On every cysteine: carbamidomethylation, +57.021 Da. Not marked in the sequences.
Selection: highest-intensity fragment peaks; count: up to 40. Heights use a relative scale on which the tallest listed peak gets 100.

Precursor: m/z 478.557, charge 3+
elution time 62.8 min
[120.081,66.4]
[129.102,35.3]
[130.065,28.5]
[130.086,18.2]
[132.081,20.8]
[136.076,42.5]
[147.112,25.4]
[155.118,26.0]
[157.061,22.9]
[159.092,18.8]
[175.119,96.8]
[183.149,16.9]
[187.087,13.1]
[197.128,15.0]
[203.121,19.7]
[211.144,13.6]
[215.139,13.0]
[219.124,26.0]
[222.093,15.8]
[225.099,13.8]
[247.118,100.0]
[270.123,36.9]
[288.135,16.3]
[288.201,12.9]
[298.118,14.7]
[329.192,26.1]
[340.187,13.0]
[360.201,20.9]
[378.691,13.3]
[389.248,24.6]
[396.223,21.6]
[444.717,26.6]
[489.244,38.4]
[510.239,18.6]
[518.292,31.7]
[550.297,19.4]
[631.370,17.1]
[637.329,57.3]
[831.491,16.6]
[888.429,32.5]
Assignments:
m/z 175.119: y1+ +R
m/z 550.297: y4+ +FLD
m/z 637.329: y5+ +S
m/z 888.429: y8+ +GGH
m/z 444.717: y8++
m/z 510.239: y9++ +M
m/z 378.691: y6-H2O++
m/z 298.118: b2-H2O+
m/z 288.135: a2+
m/z 120.081: immonium F
m/z 159.092: immonium W
Candidate sequences:
  EWVMGGHSFLDR - 0.90
Chemical formula: C64H92N18O18S
Calculated monoisotopic mass: 1432.6558 Da
Cleavages seen: 5 of 11
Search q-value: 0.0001
Organism: Mus musculus
Measured neutral mass: 1432.649 Da
Residues the ladder does not order: E1-V3, G5-H7, F9-D11

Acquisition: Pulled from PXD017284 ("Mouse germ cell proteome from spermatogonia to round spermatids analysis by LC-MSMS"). Origin (species): Mus musculus. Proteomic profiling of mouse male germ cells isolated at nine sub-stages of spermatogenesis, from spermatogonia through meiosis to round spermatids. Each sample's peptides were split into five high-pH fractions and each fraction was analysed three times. Experimental condition: material: male germ cells; fraction: fraction 3. The proteins had been digested by trypsin. Note that the data were acquired on Q Exactive HF with HCD fragmentation.